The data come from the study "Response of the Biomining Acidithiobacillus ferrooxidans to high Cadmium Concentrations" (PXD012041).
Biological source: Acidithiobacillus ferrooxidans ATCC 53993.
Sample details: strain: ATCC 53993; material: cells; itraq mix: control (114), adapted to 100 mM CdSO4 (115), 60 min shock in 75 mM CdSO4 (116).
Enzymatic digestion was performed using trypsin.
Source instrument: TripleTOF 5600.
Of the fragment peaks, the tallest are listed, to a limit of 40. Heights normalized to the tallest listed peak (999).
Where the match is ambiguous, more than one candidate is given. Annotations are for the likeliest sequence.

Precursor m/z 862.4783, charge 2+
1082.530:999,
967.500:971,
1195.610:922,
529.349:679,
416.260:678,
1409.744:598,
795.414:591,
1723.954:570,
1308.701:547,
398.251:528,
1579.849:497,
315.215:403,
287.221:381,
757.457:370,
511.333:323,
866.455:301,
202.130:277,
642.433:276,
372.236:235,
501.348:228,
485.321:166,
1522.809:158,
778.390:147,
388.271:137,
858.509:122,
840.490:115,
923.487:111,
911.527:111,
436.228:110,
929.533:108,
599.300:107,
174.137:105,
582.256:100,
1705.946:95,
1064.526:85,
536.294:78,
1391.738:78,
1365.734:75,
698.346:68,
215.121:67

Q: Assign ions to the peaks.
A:
436.228	y4
599.300	y5 +Y
795.414	y7 +PV
866.455	y8 +A
967.500	y9 +T
1082.530	y10 +D
1195.610	y11 +I
1308.701	y12 +L
1409.744	y13 +T
1522.809	y14 +I
202.130	b1 +[iTRAQ4plex]-G
315.215	b2 +I
416.260	b3 +T
529.349	b4 +L
642.433	b5 +I
757.457	b6 +D
858.509	b7 +T
929.533	b8 +A
582.256	y5-NH3
778.390	y7-NH3
1064.526	y10-H2O
1391.738	y13-H2O
398.251	b3-H2O
511.333	b4-H2O
840.490	b7-H2O
911.527	b8-H2O
174.137	a1
287.221	a2
388.271	a3
1723.954	precursor

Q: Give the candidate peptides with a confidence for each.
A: {"[iTRAQ4plex]-GITLIDTAPVYGFGR": "almost certain"}